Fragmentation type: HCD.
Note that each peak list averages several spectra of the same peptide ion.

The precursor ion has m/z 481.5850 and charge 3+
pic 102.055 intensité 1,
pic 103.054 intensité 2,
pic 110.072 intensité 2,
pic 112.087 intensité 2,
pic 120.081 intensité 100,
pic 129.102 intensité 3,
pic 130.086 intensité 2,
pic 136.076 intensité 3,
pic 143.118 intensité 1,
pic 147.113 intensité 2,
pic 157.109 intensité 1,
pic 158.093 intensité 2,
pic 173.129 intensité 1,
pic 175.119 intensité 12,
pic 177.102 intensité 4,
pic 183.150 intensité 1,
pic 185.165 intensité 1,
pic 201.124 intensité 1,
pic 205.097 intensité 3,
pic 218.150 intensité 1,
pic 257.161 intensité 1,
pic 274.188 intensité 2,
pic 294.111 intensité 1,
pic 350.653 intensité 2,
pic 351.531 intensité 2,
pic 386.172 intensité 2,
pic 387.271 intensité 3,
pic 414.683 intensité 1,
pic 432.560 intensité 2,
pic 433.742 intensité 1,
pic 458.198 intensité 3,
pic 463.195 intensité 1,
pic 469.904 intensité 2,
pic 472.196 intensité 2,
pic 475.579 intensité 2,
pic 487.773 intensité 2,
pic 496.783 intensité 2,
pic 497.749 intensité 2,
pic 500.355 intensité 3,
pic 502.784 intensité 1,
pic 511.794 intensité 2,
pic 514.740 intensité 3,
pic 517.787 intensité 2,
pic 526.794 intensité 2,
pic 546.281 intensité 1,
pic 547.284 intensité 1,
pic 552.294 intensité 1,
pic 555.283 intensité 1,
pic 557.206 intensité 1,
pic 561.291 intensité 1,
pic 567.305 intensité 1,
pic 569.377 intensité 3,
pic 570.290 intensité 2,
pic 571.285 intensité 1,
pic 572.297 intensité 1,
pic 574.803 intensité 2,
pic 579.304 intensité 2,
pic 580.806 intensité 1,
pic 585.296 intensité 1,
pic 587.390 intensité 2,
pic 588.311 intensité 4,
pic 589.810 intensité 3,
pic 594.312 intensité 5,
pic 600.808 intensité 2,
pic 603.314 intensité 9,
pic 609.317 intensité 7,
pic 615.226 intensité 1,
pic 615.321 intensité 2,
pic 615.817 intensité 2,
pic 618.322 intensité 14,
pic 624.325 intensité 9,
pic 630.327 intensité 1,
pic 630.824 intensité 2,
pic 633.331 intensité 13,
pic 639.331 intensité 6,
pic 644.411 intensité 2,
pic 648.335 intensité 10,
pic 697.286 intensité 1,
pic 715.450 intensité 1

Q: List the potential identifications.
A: FGGESVLAGSIIVR + a potassium ion in place of a proton (+37.956 Da) (site open) [99%]

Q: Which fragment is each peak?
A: 120.08 -> imm. F | 175.12 -> y1 | 648.34 -> y13++ | 639.33 -> y13-H2O++ | 177.10 -> a2 | 500.36 -> y4 | 205.10 -> b2 | 387.27 -> y3 | 569.38 -> y5-H2O | 158.09 -> y1-NH3 | 274.19 -> y2 | 432.56 -> y13+++ | 112.09 -> imm. R-NH3 | 644.41 -> y6 | 475.58 -> precursor-H2O+++ | 587.39 -> y5 | 715.45 -> y7 | 257.16 -> y2-NH3 | 157.11 -> y1-H2O | 201.12 -> SI internal | 173.13 -> SI-CO internal | 615.23 -> b6